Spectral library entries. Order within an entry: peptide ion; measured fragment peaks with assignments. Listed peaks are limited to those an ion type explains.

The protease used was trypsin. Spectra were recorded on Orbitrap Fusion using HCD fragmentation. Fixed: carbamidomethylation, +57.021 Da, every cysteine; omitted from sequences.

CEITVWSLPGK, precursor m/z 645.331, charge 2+
129.102 216 y1-H2O
130.086 95 y1-NH3
133.043 147 a1
147.113 241 y1
159.092 203 imm(W)
173.128 153 internal-TV-CO
187.144 110 internal-IT-CO
197.128 93 internal-IT-H2O
201.123 184 internal-TV
204.134 184 y2
215.139 146 internal-IT
243.134 76 internal-EI
262.086 451 a2
290.081 852 b2
301.187 999 y3
375.171 91 a3
403.165 245 b3
414.272 99 y4
486.201 118 b4-H2O
501.303 134 y5
585.271 120 b5-H2O
636.330 67 parent-H2O++
687.383 315 y6
786.449 123 y7
887.499 401 y8
1000.583 305 y9
Reliability: very high

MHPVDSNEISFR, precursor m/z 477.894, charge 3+
158.093 62 y1-NH3
175.119 291 y1
241.112 49 a2
269.107 418 b2
305.161 57 y2-NH3
312.156 101 internal-PVD
322.188 95 y2
399.188 48 internal-PVDS
409.220 999 y3
465.228 55 b4
522.304 398 y4
580.255 85 b5
642.274 74 internal-PVDSNE
651.347 120 y5
667.288 51 b6
781.331 93 b7
910.372 128 b8
Reliability: very high

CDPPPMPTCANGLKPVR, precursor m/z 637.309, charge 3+
167.118 54 internal-PP-CO
175.119 90 y1
195.113 81 internal-PP
201.106 110 internal-PM-CO
229.101 70 internal-PM
248.070 61 a2
276.065 359 b2
326.153 61 internal-PPM
371.240 177 y3
373.118 164 b3
423.207 74 internal-PPPM
470.171 64 b4
499.336 83 y4
513.271 786 y14+++
545.622 911 y15+++
598.319 50 y11-NH3++
606.830 574 y11++
669.442 67 y6
672.350 107 y12++
720.877 520 y13++
769.403 999 y14++
783.485 56 y7
817.929 450 y15++
854.522 45 y8
1014.550 49 y9
1212.651 212 y11
1440.744 93 y13
Reliability: very high

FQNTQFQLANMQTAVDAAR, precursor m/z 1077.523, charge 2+
175.119 308 y1
216.098 121 internal-NT
246.156 137 y2
259.107 123 b2-NH3
276.134 634 b2
317.193 567 y3
344.156 108 internal-QNT
357.177 144 internal-AVDA
390.178 140 b3
432.220 280 y4
473.215 123 b4-H2O
491.224 122 b4
531.287 114 y5
602.259 144 b5-NH3
602.325 179 y6
703.373 224 y7
831.431 296 y8
962.472 191 y9
1147.551 999 y11
1260.634 586 y12
1371.672 165 y13-NH3
1388.694 566 y13
1535.764 593 y14
1663.825 239 y15
Reliability: very high